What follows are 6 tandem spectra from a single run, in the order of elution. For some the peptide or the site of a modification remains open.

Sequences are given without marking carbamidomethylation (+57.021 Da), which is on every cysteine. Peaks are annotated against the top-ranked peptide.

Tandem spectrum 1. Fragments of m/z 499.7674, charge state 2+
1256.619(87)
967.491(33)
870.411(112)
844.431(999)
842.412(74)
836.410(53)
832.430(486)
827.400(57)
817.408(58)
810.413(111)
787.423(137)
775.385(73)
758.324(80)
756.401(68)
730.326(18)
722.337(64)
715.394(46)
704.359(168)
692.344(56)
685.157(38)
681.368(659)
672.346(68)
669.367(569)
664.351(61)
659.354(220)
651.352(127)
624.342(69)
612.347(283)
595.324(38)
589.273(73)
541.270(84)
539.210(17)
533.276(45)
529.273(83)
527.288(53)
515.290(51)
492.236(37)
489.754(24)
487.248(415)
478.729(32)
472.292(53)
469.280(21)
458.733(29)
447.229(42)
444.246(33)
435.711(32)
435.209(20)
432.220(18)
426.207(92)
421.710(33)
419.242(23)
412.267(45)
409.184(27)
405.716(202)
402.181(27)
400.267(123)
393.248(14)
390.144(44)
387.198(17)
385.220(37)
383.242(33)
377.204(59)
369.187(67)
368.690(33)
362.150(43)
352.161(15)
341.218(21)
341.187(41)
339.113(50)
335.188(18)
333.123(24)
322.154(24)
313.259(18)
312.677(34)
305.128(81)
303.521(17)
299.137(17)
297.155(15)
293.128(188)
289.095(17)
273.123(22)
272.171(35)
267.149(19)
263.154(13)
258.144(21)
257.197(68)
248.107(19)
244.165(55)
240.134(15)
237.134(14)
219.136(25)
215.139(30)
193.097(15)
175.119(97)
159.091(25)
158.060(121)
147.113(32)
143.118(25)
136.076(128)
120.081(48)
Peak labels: nothing assigned
Rank 1: no peptide assigned

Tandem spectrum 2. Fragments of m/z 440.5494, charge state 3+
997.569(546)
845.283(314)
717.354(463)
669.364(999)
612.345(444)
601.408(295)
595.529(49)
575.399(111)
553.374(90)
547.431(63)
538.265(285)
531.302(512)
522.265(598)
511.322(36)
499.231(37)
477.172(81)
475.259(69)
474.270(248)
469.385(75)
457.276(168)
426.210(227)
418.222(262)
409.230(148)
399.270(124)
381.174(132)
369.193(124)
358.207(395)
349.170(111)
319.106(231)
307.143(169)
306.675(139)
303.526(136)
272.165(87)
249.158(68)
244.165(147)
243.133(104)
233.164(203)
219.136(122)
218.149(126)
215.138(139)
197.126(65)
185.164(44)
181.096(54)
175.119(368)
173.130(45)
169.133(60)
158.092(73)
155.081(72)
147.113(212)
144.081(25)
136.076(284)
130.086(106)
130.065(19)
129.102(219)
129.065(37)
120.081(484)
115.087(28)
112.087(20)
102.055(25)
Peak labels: nothing assigned
Rank 1: unidentified

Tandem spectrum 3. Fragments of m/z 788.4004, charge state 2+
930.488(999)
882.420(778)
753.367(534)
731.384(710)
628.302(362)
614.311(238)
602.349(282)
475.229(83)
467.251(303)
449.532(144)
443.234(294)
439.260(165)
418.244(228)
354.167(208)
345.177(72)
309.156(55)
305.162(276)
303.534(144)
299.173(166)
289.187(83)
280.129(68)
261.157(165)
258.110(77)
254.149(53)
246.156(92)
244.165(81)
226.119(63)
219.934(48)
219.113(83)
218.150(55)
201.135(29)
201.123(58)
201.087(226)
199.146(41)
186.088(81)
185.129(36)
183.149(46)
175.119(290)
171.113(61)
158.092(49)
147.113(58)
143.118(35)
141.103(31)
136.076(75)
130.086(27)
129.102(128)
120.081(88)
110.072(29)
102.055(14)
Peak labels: imm E 102.055; imm F 120.081; y1-H2O 129.102; y1-NH3 130.086; y1 147.113; b2 201.087; y2-NH3 201.123; y2 218.150; y3 289.187; int LGQ 299.173; int QFAQ 475.229; y6 602.349; b6-H2O 628.302; y9 930.488
Rank 1: AELGQFAQEAELAAK
Certainty: 80%

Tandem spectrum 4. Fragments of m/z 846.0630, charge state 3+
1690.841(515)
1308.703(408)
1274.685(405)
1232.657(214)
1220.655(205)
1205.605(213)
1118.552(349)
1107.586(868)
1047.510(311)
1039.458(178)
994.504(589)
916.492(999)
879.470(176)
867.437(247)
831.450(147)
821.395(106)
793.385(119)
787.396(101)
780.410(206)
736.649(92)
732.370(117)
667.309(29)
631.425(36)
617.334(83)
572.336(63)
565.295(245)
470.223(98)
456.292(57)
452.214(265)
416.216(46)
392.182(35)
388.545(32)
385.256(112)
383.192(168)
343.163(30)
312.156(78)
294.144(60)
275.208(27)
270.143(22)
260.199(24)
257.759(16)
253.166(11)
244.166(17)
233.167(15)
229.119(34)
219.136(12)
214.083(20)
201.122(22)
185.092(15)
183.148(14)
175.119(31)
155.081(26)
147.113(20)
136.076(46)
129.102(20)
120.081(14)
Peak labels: y1 175.119; a2 201.122; b2 229.119; y7++ 416.216; y5 617.334; y6 732.370; y9 1047.510; y10 1118.552
Rank 1: VEEM(+15.99)TEAELEQLASEVDADKQR
Certainty: 90%
Explained intensity: 12% | Bonds covered: 7 of 21 | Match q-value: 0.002 | Protein match: Uncharacterized protein (CHLRE_01g000850v5, A8JD41) | Organism: Chlamydomonas reinhardtii

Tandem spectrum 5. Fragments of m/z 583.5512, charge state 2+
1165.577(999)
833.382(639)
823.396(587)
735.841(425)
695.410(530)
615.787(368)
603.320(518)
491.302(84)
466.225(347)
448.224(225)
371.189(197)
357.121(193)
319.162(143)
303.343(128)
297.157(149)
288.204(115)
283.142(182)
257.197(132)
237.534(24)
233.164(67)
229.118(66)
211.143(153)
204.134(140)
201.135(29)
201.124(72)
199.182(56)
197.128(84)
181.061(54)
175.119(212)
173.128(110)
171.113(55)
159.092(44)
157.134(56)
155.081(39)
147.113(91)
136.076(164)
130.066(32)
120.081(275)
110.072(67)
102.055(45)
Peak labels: nothing assigned
Rank 1: no confident match

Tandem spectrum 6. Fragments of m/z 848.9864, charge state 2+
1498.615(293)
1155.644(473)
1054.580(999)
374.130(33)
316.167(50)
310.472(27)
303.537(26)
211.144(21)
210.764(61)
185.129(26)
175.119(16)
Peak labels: y1 175.119; b2 211.144; int PAF 316.167; y10 1054.580; y11 1155.644
Rank 1: LPAFLTPEAVGVLVDR
Certainty: 85%
Explained intensity: 77% | Bonds covered: 4 of 15 | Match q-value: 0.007

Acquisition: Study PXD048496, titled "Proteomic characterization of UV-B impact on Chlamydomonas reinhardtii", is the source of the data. In terms of species, the sample is from Chlamydomonas reinhardtii. Recorded for this sample: material: cells, membrane-enriched pellet; treatment: control (UV-B blocked); time: 16 h; medium: High Salt Medium. Digestion was done with trypsin. The peptides were measured on Q Exactive HF.